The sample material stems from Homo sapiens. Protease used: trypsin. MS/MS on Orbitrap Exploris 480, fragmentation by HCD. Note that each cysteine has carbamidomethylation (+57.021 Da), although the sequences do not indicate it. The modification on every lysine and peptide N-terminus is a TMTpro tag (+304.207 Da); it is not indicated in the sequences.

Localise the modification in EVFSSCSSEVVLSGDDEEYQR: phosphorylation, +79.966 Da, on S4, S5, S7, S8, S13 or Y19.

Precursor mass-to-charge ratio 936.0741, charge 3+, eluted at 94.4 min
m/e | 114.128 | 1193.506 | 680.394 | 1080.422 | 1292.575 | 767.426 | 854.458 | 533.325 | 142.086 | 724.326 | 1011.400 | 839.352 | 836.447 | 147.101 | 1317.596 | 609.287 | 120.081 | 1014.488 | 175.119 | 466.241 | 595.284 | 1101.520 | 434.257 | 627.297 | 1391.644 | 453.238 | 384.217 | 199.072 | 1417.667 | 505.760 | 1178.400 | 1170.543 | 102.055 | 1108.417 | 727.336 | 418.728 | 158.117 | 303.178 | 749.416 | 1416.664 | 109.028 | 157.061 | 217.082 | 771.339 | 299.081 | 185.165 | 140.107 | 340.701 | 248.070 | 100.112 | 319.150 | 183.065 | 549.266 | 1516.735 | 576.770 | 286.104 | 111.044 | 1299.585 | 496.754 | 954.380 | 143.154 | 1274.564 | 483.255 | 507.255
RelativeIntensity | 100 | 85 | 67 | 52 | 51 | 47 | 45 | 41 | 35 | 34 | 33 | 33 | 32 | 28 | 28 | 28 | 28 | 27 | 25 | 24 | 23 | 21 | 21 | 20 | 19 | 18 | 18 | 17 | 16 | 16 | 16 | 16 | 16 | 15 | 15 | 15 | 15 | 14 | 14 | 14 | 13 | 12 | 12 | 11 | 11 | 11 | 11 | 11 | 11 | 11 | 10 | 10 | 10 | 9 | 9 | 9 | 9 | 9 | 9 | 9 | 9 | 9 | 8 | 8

y9 at 1178.400, b9 at 1317.596 and b10 at 1416.664: consistent with S13, not with S8. Modification at S13 explains b7 at 1101.520, y9 at 1178.400 and b9 at 1317.596; modification at S7 does not. The ions y3 at 466.241, y5 at 724.326 and y6 at 839.352 fit S13 and not Y19. It sits on S13: EVFSSCSSEVVLS[Phospho]GDDEEYQR.

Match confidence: secure
Peak identities:
102.055 imm E
120.081 imm F
175.119 y1
199.072 int. SE-H2O
217.082 int. SE
248.070 int. SC
303.178 y2
434.257 b1
466.241 y3
533.325 b2
595.284 y4
680.394 b3
724.326 y5
749.416 b4-H2O
767.426 b4
836.447 b5-H2O
839.352 y6
854.458 b5
954.380 y7
1011.400 y8
1014.488 b6
1080.422 y9-H3PO4
1101.520 b7
1170.543 b8-H2O
1178.400 y9
1193.506 y10-H3PO4
1292.575 y11-H3PO4
1299.585 b9-H2O
1317.596 b9
1391.644 y12-H3PO4
1416.664 b10
1417.667 b10 isotope